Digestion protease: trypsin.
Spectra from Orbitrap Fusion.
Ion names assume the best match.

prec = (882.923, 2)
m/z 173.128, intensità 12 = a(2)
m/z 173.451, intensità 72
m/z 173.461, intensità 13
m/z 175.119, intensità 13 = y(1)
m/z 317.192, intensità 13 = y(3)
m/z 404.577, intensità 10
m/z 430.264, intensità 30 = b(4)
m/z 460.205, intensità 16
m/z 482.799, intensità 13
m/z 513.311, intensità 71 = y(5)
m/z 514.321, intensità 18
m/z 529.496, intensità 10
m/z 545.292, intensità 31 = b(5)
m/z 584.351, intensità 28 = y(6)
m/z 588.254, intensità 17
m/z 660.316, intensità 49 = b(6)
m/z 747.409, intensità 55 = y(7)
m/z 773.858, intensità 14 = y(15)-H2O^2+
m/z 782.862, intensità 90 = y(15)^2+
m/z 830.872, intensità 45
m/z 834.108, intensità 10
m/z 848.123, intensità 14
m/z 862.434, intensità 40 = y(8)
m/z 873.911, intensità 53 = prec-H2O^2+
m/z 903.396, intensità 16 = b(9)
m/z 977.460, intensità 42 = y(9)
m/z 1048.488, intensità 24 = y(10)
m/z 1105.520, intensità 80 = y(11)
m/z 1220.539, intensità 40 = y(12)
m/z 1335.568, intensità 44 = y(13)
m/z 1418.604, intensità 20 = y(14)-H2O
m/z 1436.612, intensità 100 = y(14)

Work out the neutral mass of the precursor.
It comes to 1763.831 Da, via (m/z − 1.00728) × 2.

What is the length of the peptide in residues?
Length: 17 residues.

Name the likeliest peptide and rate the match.
SLKTDDGADDYAPVAAR
Confidence: 0.99

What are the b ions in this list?
b4, b5, b6 and b9.

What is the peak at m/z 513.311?
For m/z 513.311, the assignment is y(5): the last 5 residues (PVAAR), charge 1+.